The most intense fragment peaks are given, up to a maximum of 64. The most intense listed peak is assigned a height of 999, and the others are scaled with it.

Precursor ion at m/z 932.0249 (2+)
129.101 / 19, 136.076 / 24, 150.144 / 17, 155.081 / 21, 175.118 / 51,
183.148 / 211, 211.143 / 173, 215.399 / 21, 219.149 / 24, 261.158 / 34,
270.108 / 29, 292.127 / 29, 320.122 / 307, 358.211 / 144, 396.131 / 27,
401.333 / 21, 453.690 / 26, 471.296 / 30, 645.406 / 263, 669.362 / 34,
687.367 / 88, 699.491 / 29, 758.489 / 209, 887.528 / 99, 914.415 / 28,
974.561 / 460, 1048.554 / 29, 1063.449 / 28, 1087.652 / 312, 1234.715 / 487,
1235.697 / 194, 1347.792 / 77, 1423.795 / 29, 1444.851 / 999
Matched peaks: y1 at 175.118, y5 at 645.406, y6 at 758.489, y7 at 887.528, y8 at 974.561, y9 at 1087.652, y10 at 1234.715, y11 at 1347.792, y12 at 1444.851, b3 at 320.122, a3 at 292.127, internal PI-CO at 183.148, internal PI at 211.143, internal IF at 261.158, internal PIF at 358.211, internal PIFL at 471.296, internal PIFLSE at 687.367
Possible peptides: {"GDFVPIFLSEIPLLFR": "almost certain"}
Molecular formula: C92H139N19O22; Intensity explained: 87%; Source protein: Acetyl-CoA hydrolase/transferase N-terminal domain-containing protein (MEDL_43180, A0A8S3T9Y1); Location: 134-149; Neutral mass: 1862.035 Da

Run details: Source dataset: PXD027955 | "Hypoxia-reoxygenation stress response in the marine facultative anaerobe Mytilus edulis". The sample was prepared from Mytilus edulis. Conditions of this sample: material: digestive gland mitochondria; extract: phosphoprotein enrichment; treatment: normoxic control. Digestion protease: trypsin. Which instrument? Q Exactive.